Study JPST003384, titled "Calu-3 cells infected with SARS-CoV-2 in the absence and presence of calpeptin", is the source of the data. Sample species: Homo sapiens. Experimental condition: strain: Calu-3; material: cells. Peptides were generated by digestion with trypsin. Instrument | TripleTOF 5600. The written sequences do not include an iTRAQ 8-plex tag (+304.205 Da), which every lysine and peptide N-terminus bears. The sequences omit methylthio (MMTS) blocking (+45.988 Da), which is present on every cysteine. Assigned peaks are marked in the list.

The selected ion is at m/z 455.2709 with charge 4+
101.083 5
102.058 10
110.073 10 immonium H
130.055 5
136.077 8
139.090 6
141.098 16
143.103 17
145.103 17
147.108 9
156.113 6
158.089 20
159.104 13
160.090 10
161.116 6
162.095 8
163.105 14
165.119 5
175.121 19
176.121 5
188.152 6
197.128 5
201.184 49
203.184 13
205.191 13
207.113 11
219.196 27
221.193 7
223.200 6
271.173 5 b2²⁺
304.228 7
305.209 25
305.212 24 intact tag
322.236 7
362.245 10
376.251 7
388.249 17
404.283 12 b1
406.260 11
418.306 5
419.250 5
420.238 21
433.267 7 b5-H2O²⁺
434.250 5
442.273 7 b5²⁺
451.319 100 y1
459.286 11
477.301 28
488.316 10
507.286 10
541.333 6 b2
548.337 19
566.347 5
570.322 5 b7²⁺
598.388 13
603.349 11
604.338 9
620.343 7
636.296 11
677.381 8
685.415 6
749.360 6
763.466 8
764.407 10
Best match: VHLQTQQEVK - moderate, 65%